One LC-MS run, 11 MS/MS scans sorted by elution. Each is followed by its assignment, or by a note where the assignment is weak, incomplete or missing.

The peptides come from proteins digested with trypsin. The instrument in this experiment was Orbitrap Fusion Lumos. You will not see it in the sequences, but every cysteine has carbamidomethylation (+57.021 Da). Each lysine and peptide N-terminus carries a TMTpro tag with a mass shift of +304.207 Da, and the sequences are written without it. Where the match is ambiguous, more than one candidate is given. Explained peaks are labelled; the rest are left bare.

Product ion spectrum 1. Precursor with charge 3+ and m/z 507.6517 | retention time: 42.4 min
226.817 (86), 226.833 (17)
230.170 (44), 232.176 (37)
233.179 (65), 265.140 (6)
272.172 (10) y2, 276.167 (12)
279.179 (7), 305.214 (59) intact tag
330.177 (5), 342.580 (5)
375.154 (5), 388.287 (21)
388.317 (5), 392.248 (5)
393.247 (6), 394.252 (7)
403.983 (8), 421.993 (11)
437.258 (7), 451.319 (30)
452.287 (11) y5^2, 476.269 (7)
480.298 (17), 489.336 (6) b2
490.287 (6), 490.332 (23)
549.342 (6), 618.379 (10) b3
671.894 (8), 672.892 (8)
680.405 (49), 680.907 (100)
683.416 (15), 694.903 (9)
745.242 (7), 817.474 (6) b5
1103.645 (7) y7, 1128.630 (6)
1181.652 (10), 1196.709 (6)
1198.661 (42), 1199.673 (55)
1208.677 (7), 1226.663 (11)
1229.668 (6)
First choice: LAQ(deam)AQKPR (low, 50%)

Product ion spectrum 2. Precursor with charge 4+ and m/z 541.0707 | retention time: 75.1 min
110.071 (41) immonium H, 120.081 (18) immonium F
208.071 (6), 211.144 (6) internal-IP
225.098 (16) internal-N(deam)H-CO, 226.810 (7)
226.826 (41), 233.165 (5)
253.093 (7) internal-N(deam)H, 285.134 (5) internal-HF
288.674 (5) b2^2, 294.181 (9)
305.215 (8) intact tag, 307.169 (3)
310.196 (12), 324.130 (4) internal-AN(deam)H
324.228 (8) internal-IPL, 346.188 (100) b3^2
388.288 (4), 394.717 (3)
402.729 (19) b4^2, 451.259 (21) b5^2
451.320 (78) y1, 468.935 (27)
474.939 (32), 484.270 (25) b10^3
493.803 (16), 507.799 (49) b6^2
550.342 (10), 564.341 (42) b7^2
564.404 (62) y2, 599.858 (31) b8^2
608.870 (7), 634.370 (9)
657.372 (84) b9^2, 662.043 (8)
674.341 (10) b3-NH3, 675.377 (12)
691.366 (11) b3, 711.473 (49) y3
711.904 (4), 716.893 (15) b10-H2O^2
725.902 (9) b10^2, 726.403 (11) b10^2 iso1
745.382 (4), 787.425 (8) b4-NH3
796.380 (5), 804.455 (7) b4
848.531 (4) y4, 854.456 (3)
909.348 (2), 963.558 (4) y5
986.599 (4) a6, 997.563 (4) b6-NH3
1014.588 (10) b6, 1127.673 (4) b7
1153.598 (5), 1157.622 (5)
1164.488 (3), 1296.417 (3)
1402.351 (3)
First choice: RDDIPLLAN(deam)HFLK (high, 99%)
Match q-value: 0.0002

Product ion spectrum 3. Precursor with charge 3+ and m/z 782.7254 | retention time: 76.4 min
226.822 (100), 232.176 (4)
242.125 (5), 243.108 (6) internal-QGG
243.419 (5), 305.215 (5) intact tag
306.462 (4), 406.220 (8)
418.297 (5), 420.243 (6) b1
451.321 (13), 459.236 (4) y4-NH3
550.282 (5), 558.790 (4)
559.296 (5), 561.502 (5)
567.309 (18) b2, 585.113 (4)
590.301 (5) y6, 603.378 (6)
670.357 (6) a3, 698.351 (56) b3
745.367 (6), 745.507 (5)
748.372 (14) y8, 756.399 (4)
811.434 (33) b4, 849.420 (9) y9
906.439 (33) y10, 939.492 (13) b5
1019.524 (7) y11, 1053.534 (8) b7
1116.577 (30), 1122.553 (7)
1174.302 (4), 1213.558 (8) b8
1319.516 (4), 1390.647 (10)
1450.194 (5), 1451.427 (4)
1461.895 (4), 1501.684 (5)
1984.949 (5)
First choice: DFMIQGGCP(ox)LGTGTGGPGFR with an M+1 precursor (fairly high, 90%)

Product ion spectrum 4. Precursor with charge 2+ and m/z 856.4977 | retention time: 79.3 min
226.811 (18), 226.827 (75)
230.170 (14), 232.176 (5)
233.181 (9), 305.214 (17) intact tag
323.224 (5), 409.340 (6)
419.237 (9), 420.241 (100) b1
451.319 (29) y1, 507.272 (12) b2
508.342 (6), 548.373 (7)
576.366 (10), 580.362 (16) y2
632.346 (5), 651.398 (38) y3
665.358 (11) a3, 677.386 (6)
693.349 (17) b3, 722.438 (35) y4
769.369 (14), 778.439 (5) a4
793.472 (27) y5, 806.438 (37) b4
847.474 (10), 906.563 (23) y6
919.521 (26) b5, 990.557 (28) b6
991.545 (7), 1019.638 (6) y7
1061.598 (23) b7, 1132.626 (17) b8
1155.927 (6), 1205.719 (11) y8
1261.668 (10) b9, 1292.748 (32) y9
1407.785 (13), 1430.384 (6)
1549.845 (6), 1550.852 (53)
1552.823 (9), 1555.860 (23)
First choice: N(deam)SWLLAAAEK (high, 99%)
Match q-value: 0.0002

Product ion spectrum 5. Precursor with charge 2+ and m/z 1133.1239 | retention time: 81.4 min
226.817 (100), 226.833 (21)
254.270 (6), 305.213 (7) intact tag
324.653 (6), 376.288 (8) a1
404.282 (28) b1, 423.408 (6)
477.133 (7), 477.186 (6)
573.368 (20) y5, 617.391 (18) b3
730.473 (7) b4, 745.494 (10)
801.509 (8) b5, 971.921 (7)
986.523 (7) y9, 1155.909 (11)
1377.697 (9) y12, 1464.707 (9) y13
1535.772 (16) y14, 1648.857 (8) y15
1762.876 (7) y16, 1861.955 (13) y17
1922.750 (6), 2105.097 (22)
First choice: VVNIASYQ(deam)VSPNDVVSIR (medium, 80%); VVNIASYQVSPN(deam)DVVSIR (very low, 5%)
Positional isomers that this scan does not fully resolve.

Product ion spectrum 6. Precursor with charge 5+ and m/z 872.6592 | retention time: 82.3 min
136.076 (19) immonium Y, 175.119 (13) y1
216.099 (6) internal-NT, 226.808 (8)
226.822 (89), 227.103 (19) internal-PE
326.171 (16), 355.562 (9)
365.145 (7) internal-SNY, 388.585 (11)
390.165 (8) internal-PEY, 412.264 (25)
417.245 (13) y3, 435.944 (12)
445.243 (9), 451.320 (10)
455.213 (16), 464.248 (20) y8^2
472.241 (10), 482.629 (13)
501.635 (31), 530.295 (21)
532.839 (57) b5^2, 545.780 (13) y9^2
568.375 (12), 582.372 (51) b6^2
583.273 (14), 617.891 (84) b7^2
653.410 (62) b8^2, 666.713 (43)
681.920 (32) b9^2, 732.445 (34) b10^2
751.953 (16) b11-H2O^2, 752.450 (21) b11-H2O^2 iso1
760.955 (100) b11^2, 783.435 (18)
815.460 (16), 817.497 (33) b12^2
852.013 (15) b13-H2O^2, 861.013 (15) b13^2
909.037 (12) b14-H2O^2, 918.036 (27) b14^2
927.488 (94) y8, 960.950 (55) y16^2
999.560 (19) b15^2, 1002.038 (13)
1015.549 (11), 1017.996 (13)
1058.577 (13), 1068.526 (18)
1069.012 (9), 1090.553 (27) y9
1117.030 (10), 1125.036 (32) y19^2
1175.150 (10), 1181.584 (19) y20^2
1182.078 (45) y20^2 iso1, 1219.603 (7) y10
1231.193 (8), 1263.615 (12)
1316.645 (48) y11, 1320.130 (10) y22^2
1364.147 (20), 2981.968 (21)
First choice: KGGVNVAAGTGISNYINTIPVEEQPEYPGNLELER with a sodium ion in place of a proton (+21.982 Da); the site is not settled (fairly high, 90%)

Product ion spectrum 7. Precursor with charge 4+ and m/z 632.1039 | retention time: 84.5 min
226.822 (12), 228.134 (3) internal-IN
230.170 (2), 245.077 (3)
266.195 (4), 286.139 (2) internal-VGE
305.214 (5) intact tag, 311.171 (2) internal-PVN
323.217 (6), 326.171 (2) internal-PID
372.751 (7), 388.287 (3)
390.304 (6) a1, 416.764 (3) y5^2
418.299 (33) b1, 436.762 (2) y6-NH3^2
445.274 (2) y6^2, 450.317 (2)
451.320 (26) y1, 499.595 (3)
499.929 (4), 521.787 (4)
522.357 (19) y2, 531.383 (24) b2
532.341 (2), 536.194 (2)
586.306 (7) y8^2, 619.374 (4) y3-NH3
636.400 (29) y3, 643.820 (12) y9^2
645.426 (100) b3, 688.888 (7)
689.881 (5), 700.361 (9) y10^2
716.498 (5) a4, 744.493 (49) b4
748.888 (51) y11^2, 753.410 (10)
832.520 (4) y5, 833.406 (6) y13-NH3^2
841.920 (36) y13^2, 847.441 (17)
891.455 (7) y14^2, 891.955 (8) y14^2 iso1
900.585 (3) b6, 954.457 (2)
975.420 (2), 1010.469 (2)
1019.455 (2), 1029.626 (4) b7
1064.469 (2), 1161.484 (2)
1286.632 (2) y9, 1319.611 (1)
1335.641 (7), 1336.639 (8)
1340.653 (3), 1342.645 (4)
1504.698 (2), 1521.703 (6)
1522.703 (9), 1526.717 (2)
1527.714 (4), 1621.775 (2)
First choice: IINVVGEPIDEMGPVNAK plus a sodium ion in place of a proton (+21.982 Da), site not determined (fairly high, 90%)

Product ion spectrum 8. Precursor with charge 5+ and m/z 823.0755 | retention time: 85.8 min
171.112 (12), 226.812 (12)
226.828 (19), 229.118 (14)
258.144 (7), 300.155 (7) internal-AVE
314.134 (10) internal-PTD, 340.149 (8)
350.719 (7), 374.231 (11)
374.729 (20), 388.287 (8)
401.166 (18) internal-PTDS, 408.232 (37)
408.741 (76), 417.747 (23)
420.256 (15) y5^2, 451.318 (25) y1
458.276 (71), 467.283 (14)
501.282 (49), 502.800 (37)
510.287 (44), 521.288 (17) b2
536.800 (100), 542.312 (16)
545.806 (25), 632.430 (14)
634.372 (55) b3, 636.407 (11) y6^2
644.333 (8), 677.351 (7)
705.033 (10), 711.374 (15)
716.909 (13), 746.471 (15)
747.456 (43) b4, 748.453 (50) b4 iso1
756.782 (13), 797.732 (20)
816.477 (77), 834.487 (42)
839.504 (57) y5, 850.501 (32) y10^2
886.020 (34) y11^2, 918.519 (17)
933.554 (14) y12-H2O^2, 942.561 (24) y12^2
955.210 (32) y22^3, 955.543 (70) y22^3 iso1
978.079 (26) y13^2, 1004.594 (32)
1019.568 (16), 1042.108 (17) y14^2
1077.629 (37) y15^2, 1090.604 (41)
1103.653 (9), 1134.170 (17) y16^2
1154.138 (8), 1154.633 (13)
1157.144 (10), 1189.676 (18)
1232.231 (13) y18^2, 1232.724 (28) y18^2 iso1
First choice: TDLITVAVEPTDSPVIAQALAGEELKPGPHK with an M+2 precursor (high, 99%)
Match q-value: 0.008

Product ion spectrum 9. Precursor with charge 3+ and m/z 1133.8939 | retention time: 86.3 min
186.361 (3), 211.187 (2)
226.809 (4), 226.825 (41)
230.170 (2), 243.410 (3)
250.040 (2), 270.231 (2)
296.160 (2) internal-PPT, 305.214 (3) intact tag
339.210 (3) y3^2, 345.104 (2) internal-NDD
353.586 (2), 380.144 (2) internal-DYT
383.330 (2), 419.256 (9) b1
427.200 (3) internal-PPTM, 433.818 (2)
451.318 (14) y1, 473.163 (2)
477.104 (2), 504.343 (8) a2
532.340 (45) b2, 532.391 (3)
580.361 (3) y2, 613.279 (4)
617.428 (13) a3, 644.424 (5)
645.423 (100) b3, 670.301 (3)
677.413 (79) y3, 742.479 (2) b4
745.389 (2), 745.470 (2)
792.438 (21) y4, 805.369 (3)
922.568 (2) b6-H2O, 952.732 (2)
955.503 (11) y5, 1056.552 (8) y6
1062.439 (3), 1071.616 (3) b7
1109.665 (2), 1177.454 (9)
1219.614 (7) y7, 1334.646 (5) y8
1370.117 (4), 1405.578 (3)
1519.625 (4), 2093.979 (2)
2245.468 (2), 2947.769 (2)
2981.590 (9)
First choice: NLIPPTMW(ox)GYNDDVQDYTYDPEK with an M+1 precursor (medium, 80%); NLIPPTM(ox)WGYNDDVQDYTYDPEK with an M+1 precursor (very low, 10%)
Positional isomers that this scan does not fully resolve.

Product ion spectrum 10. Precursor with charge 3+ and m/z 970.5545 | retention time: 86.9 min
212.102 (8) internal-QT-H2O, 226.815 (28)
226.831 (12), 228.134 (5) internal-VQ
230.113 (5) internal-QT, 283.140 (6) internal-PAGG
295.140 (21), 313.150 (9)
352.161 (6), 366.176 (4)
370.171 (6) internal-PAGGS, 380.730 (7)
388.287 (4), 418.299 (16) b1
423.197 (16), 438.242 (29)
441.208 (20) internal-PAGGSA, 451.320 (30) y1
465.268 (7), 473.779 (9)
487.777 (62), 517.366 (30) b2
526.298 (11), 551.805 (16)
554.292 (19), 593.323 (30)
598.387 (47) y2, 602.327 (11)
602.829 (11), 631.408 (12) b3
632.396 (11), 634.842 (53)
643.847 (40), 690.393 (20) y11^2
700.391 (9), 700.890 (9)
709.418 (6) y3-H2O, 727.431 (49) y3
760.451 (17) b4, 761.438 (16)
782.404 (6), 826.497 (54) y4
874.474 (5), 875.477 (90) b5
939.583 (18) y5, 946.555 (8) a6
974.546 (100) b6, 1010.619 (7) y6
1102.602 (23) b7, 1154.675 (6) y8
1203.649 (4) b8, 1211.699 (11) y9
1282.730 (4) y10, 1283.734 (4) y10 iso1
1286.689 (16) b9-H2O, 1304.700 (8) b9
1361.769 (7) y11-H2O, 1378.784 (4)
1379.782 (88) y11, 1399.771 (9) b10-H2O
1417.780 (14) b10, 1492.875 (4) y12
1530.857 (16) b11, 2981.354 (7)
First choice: LVNEN(deam)VQTTLIPAGGSAIVEFK (fairly high, 95%)
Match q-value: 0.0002

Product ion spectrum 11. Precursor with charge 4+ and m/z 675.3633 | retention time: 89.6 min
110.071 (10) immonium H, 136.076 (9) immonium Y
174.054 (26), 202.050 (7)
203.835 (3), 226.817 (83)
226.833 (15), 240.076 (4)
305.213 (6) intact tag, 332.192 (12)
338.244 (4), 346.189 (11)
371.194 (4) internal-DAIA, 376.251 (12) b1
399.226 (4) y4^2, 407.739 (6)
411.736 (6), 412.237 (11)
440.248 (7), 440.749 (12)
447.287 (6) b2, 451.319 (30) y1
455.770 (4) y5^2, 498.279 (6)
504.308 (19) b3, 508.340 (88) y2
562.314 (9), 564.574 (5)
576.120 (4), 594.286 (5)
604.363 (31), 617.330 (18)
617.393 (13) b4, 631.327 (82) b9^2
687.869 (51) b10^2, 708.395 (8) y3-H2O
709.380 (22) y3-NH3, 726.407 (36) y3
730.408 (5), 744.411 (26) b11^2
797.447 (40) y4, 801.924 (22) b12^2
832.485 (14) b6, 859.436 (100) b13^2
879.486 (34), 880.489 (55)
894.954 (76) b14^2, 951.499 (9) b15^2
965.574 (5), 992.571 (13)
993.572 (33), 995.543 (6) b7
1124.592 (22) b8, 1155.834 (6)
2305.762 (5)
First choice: AAGLSQYEHLIDDAIAW(diox)GK (fairly high, 90%)
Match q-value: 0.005